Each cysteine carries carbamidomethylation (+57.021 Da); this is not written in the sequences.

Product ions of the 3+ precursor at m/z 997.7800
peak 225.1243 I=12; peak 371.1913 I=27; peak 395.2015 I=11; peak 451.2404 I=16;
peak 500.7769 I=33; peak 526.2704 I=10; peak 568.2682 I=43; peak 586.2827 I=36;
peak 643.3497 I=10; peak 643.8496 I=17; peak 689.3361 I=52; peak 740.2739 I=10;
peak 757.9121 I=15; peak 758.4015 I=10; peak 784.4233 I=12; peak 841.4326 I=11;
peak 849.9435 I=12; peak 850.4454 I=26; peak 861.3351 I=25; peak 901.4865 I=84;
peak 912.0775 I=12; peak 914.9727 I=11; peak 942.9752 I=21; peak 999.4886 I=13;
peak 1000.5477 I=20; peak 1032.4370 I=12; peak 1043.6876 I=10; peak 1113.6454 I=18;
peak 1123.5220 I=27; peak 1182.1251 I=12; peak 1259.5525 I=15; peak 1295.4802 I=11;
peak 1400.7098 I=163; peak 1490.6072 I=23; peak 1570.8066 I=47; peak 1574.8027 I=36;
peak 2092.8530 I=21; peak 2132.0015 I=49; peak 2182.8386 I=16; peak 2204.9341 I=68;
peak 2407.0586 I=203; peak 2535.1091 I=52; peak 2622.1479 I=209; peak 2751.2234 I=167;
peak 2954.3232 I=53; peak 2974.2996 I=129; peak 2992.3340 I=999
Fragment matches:
- 526.2704: y4
- 689.3361: y5 +Y
- 901.4865: y7 +IV
- 451.2404: y7++
- 1000.5477: y8 +V
- 500.7769: y8++
- 1113.6454: y9 +L
- 643.3497: y11++ +GD
- 1123.5220: y20++
- 371.1913: b3 +ELQ
- 586.2827: b5 +SQ
- 861.3351: b7 +CD
- 225.1243: b2-H2O
- 568.2682: b5-H2O
Top candidate: ELQSQCDSCGEQGLNGDLVIVYDVHR (90%)
Modified residues: only the fixed ones
Molecular formula: C123H195N37O46S2
Monoisotopic mass: 2990.3498 Da
Matched intensity: 14%
Bonds covered: 10 of 25
Residues the ladder does not order: E1-Q3, S4-Q5, S8-N15, G16-D17, I20-V21, D23-R26

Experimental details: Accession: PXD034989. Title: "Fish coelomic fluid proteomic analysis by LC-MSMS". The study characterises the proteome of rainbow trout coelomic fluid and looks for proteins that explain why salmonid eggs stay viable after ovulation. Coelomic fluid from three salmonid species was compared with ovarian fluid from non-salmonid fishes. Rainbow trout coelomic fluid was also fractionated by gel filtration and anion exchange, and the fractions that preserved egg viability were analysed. Peptides were produced with trypsin as the protease. Data acquired on timsTOF Pro.